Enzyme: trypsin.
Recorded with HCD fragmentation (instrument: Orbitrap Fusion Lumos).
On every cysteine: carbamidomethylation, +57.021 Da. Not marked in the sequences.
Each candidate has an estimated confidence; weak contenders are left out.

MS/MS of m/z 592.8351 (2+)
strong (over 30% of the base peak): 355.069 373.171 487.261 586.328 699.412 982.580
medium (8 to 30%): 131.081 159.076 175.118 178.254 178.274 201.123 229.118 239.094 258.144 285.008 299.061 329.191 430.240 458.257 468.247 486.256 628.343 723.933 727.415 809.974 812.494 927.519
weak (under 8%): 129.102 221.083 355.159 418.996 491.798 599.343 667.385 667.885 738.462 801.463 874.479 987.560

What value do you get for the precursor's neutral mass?
That works out to 1183.656 Da: (m/z − 1.00728) × 2.

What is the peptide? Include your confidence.
#1 SGIDILVGTPGR (prob. 0.99)

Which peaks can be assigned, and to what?
175.118 -> y1+, 329.191 -> y3+, 430.240 -> y4+, 487.261 -> y5+, 586.328 -> y6+, 699.412 -> y7+, 812.494 -> y8+, 927.519 -> y9+, 258.144 -> b3+, 373.171 -> b4+, 486.256 -> b5+, 599.343 -> b6+, 355.159 -> b4-H2O+, 468.247 -> b5-H2O+, 458.257 -> a5+, 131.081 -> int(GT-CO), 159.076 -> int(GT), 201.123 -> int(ID-CO), 229.118 -> int(ID)

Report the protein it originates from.
Nucleolar RNA helicase 2 (Ddx21, Q9JIK5), residues 379 to 390.

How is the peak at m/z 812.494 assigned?
Peak m/z 812.494 -> y8+: the last 8 residues (ILVGTPGR), charge 1+.

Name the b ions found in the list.
b3, b4, b5 and b6.